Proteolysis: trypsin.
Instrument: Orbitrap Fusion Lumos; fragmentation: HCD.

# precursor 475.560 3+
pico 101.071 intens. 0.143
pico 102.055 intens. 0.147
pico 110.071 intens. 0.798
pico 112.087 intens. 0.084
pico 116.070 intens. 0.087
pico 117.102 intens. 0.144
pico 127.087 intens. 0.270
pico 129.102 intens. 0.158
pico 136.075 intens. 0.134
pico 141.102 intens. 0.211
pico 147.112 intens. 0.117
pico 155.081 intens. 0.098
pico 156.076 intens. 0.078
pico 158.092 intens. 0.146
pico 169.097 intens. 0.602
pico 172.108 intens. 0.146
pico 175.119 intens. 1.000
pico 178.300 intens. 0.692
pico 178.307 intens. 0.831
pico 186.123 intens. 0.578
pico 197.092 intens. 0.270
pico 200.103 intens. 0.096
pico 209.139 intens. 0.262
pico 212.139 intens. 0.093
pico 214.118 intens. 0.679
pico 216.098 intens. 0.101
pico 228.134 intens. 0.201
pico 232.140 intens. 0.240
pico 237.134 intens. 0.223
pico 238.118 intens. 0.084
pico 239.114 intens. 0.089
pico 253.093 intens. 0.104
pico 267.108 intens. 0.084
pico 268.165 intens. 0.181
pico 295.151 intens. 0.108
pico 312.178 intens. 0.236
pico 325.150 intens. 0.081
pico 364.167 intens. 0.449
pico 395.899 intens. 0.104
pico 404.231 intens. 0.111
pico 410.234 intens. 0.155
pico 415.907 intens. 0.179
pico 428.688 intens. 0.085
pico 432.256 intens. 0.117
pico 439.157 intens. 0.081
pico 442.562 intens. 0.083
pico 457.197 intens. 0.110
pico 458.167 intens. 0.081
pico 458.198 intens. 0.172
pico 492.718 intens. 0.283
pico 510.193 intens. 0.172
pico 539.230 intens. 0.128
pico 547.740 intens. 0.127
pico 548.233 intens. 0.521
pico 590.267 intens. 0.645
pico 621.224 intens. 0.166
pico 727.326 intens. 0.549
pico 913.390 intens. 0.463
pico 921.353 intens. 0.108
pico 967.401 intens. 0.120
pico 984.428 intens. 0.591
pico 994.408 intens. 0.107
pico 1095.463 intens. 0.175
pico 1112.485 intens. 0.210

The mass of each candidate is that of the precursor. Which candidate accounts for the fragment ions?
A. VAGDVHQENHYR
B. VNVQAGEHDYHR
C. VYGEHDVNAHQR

B, which is VNVQAGEHDYHR. Matched b and y ions: 3 for A, 12 for B and 1 for C.

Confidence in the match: 99%
Fragment matches:
175.119: y1
110.071: Imm-H
214.118: b2
590.267: y4
984.428: y8
186.123: a2
727.326: y5
548.233: y9-NH3²⁺
913.390: y7
364.167: y5²⁺
492.718: y8²⁺
197.092: b2-NH3
312.178: y2
1112.485: y9
228.134: int VQ
1095.463: y9-NH3
102.055: Imm-E
158.092: y1-NH3
172.108: int QA-CO
101.071: Imm-Q
136.075: Imm-Y
547.740: y9-H2O²⁺
967.401: y8-NH3
457.197: y7²⁺
295.151: y2-NH3
253.093: int HD
200.103: int QA
239.114: int EH-CO
428.688: y6²⁺
267.108: int EH
112.087: Imm-R-NH3
439.157: int GEHD